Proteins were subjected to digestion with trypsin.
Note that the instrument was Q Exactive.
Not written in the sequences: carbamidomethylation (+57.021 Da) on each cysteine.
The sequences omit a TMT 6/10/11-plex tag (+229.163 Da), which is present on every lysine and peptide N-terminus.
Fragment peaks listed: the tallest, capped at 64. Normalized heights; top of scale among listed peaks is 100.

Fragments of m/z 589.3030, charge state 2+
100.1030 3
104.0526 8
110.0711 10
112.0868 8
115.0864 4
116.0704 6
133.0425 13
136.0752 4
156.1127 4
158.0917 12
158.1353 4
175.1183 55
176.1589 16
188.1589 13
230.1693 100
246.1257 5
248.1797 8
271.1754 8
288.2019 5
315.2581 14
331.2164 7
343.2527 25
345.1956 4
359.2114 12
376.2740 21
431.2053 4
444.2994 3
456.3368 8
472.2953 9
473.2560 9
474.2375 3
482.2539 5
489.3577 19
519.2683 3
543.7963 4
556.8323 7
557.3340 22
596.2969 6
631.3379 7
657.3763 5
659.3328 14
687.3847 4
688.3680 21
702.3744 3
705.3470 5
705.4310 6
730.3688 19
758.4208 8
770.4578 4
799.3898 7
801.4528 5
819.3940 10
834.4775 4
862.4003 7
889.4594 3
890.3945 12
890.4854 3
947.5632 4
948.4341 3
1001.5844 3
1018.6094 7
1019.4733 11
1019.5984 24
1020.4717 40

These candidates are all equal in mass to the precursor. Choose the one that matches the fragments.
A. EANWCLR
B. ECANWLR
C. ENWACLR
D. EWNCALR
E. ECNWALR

Candidate C.

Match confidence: 99%
Matched peaks: 112.0868 imm. R-NH3 | 133.0425 imm. C(cam) | 158.0917 y1-NH3 | 175.1183 y1 | 230.1693 tag ion | 271.1754 y2-NH3 | 288.2019 y2 | 331.2164 a1 | 359.2114 b1 | 431.2053 y3-NH3 | 473.2560 b2 | 519.2683 y4 | 631.3379 a3 | 659.3328 b3 | 702.3744 a4 | 705.3470 y5 | 730.3688 b4 | 819.3940 y6 | 862.4003 a5 | 890.3945 b5